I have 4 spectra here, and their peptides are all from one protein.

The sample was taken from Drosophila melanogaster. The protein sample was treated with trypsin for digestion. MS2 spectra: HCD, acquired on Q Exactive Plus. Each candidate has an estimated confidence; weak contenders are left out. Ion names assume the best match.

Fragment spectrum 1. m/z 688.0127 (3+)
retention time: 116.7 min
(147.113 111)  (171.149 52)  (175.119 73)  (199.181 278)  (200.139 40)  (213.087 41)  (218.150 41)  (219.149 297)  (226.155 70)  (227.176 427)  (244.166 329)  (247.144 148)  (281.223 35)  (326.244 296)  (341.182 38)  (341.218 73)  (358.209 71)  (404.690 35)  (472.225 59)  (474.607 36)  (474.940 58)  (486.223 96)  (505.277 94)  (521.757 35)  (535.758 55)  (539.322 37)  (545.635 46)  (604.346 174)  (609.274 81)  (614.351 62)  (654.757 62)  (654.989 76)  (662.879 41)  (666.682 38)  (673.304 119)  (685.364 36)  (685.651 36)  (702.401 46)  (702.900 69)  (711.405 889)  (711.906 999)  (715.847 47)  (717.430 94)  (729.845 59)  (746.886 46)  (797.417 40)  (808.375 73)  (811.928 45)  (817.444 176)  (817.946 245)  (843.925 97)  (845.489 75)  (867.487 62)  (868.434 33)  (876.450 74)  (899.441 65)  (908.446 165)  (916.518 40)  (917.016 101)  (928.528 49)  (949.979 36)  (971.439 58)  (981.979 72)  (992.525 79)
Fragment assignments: 147.113: y1 | 244.166: y2 | 358.209: y3 | 505.277: y4 | 604.346: y5 | 717.430: y6 | 845.489: y7 | 992.525: y8 | 746.886: y12++ | 843.925: y14++ | 908.446: y15++ | 981.979: y16++ | 654.989: y16+++ | 247.144: b2 | 808.375: b7 | 404.690: b7++ | 971.439: b8 | 486.223: b8++ | 535.758: b9++ | 609.274: b10++ | 673.304: b11++ | 729.845: b12++ | 226.155: y2-H2O | 341.182: y3-NH3 | 928.528: y8-CH4SO | 811.928: y14-CH4SO++ | 876.450: y15-CH4SO++ | 899.441: y15-H2O++ | 949.979: y16-CH4SO++ | 219.149: a2 | 666.682: parent-CH4SO+++ | 341.218: int(QIV)
Putative IDs:
* VFEGHTHYVM(ox)QIVFNPK (almost certain, 99%)

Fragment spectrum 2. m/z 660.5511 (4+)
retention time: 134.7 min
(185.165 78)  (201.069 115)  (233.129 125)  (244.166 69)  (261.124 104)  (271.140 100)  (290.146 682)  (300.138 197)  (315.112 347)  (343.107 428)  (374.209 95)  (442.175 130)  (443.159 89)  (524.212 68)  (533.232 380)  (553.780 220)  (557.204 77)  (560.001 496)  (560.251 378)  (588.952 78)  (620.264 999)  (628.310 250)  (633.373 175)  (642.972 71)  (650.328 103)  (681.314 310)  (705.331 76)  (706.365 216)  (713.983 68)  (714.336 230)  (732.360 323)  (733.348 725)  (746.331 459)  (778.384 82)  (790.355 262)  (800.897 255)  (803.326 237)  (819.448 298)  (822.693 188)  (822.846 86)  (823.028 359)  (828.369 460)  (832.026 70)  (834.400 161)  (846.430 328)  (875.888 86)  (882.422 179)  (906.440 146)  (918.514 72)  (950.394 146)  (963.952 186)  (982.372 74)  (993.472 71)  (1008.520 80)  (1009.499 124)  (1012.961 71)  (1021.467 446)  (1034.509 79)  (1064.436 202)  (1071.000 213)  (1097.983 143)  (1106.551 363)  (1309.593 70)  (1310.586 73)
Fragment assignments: 290.146: y2 | 533.232: y5 | 620.264: y6 | 733.348: y7 | 846.430: y8 | 1009.499: y9 | 1106.551: y10 | 553.780: y10++ | 732.360: y14++ | 800.897: y15++ | 882.422: y16++ | 963.952: y17++ | 642.972: y17+++ | 1021.467: y18++ | 681.314: y18+++ | 1071.000: y19++ | 714.336: y19+++ | 790.355: y20+++ | 828.369: y21+++ | 271.140: b3 | 1012.961: y18-NH3++ | 233.129: int(PY-CO) | 261.124: int(PY) | 315.112: int(NC(nem)-CO) | 343.107: int(NC(nem)) | 374.209: int(PYL) | 442.175: int(VNC(nem)) | 443.159: int(C(nem)VD) | 557.204: int(NC(nem)VD)
Putative IDs:
* GVNC(nem)VDYYHGGDKPYLISGADDR (almost certain, 99%)
Likely interfering peptide: VQAHAGAALVNFSEDC(nem)PK [z=3] - 244.166: y2 | 706.365: b8 | 803.326: y6 | 819.448: b9 | 918.514: b10 | 950.394: y7 | 1064.436: y8

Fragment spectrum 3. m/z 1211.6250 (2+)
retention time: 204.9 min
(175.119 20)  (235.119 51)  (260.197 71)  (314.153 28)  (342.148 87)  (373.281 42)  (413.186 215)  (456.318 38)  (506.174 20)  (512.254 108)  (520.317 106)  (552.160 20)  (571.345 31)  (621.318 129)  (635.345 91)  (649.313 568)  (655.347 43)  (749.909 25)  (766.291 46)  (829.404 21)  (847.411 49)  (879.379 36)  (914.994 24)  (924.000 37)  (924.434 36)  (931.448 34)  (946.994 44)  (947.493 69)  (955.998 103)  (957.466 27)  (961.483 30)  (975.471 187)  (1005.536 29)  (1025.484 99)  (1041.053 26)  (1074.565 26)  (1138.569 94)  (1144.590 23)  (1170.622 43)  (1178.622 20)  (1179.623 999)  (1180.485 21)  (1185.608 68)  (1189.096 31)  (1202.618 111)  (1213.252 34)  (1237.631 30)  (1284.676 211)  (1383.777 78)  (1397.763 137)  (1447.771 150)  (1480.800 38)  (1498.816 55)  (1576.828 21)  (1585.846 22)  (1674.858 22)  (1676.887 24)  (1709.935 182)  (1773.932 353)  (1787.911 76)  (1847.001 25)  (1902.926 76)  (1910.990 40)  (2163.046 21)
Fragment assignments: 260.197: y2 | 373.281: y3 | 520.317: y4 | 635.345: y5 | 924.434: y8 | 1025.484: y9 | 1138.569: y10 | 1237.631: y11 | 1447.771: y13 | 1676.887: y15 | 1773.932: y16 | 1910.990: y17 | 955.998: y17++ | 1005.536: y18++ | 1041.053: y19++ | 342.148: b2 | 413.186: b3 | 512.254: b4 | 649.313: b5 | 847.411: b7 | 975.471: b8 | 1185.608: b10 | 1284.676: b11 | 1397.763: b12 | 1498.816: b13 | 749.909: b13++ | 1585.846: b14 | 1787.911: b16 | 1902.926: b17 | 2163.046: b19 | 456.318: y4-CH4SO | 571.345: y5-CH4SO | 961.483: y9-CH4SO | 1074.565: y10-CH4SO | 1383.777: y13-CH4SO | 1709.935: y16-CH4SO | 1847.001: y17-CH4SO | 924.000: y17-CH4SO++ | 946.994: y17-H2O++ | 947.493: y17-NH3++ | 829.404: b7-H2O | 957.466: b8-H2O | 1480.800: b13-H2O | 314.153: a2 | 621.318: a5 | 1179.623: parent-CH4SO++ | 1202.618: parent-H2O++ | 235.119: int(HP)
Putative IDs:
* C(nem)IAVHPTQPLVLTSSDDM(ox)LIK (almost certain, 99%)

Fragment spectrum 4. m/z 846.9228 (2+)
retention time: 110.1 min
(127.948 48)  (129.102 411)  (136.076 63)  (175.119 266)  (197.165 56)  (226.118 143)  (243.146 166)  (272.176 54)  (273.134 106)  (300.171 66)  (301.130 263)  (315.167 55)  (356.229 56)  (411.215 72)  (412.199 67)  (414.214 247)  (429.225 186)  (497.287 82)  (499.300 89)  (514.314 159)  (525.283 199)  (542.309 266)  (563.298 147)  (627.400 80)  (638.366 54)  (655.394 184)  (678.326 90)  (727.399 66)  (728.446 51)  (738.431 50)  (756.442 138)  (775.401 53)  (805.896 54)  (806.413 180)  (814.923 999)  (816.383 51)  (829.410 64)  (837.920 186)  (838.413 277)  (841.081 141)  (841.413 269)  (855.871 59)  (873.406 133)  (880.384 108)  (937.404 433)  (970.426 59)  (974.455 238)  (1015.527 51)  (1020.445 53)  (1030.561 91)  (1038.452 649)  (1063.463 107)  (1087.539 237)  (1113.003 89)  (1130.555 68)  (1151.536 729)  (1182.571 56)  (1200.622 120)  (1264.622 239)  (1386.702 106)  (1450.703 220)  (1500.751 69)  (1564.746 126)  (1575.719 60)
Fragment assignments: 175.119: y1 | 563.298: y4 | 678.326: y5 | 880.384: y7 | 937.404: y8 | 1038.452: y9 | 1151.536: y10 | 1264.622: y11 | 1450.703: y12 | 1564.746: y13 | 243.146: b2 | 429.225: b3 | 542.309: b4 | 655.394: b5 | 756.442: b6 | 1015.527: b9 | 1130.555: b10 | 499.300: y4-CH4SO | 816.383: y7-CH4SO | 873.406: y8-CH4SO | 974.455: y9-CH4SO | 1020.445: y9-H2O | 1087.539: y10-CH4SO | 1200.622: y11-CH4SO | 1386.702: y12-CH4SO | 1500.751: y13-CH4SO | 226.118: b2-NH3 | 411.215: b3-H2O | 412.199: b3-NH3 | 525.283: b4-NH3 | 638.366: b5-NH3 | 738.431: b6-H2O | 514.314: a4 | 627.400: a5 | 728.446: a6 | 814.923: parent-CH4SO++ | 837.920: parent-H2O++ | 838.413: parent-NH3++ | 272.176: int(WI-CO) | 273.134: int(NW-CO) | 300.171: int(WI) | 301.130: int(NW) | 414.214: int(NWI)
Putative IDs:
* KNWILTGSDDM(ox)QIR (almost certain, 99%)

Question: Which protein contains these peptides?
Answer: Coatomer subunit beta' (beta'COP, O62621).

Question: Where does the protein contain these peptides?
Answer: KNWILTGSDDMQIR (69-82), CIAVHPTQPLVLTSSDDMLIK (104-124), VFEGHTHYVMQIVFNPK (137-153), GVNCVDYYHGGDKPYLISGADDR (187-209).

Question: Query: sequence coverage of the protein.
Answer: Sequence coverage is 8% (75 of 914 residues).